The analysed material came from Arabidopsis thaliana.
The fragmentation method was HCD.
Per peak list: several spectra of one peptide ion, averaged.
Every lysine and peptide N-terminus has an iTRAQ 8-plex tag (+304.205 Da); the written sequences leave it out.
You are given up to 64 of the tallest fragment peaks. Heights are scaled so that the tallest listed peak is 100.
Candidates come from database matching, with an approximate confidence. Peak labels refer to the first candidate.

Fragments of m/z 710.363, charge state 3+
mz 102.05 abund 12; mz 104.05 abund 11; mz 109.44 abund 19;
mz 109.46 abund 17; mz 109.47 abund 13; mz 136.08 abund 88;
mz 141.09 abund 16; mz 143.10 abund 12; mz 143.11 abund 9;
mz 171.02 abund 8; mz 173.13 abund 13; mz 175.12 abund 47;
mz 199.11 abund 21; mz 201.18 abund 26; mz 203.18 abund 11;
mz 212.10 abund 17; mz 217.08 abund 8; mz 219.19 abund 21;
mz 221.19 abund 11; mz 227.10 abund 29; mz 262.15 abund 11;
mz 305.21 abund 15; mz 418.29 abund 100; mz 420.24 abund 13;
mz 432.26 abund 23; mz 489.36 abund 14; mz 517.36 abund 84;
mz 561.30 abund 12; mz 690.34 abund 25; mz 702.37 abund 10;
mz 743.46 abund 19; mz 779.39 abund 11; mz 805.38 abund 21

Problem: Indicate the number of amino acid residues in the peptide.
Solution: 16 residues.

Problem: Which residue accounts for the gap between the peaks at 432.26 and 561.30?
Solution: The gap is 129.04, which matches glutamate (E), residue mass 129.04.

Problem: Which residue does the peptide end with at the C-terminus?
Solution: Arginine (R)

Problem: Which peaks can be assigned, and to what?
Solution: 175.12 is y1, 262.15 is y2, 432.26 is y4, 561.30 is y5, 690.34 is y6, 805.38 is y7, 418.29 is b1, 517.36 is b2, 743.46 is b4, 489.36 is a2, 199.11 is internal PE-CO, 227.10 is internal PE, 102.05 is imm. E, 104.05 is imm. M, 136.08 is imm. Y, 305.21 is tag ion

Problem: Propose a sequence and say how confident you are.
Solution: LVPEYSMSLDEEGISR 99%

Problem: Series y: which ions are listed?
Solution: y1, y2, y4, y5, y6 and y7.

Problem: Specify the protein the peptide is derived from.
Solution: Coatomer subunit delta (At5g05010, Q93Y22), residues 89 to 104.

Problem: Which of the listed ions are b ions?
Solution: b1, b2 and b4.

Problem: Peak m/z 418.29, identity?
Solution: m/z 418.29 = b1; the first residue (L), charge 1+.